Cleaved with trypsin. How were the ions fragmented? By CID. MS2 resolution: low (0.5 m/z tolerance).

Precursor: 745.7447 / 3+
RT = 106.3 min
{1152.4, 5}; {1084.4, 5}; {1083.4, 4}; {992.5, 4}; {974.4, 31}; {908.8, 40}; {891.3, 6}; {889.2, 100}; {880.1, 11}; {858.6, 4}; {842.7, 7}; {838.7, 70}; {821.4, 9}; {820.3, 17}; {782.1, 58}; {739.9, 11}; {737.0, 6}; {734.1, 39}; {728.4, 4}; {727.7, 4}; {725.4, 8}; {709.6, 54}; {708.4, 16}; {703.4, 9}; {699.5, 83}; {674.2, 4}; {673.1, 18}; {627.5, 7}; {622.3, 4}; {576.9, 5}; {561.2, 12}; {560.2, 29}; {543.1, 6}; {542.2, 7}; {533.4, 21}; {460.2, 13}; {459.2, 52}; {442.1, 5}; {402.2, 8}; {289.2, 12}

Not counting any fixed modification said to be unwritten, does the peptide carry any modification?
Yes, as follows: a TMT 6/10/11-plex tag on the N-terminus, carbamidomethylation on C4 and carbamidomethylation on C9.

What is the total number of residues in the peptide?
It contains 18 residues.

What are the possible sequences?
[+229.1629]-PVLC[+57.0215]LGTLC[+57.0215]TAFLTGLNR (almost certain)

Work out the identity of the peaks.
y2 289.2, y3 402.2, y4 459.2, y5 560.2, y7 820.3, y8 891.3, y9 992.5, y10 1152.4, y10^2 576.9, b9^2 622.3, b10^2 673.1, b11^2 708.4, b12^2 782.1, b13^2 838.7, b14^2 889.2, b16^2 974.4, y4-17 442.1, y13-18^2 703.4, b14-18^2 880.1, b15-18^2 908.8, b4 or b11-18^2 699.5, parent-18^3 739.9, y4 iso1 460.2, y5 iso1 561.2, y7 iso1 821.4

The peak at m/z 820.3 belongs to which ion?
For m/z 820.3, the assignment is y7: the last 7 residues (FLTGLNR), charge 1+.

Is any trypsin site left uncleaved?
Count: 0.

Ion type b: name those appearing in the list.
b9, b10, b11, b12, b13, b14 and b16.

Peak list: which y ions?
y2, y3, y4, y5, y7, y8, y9 and y10.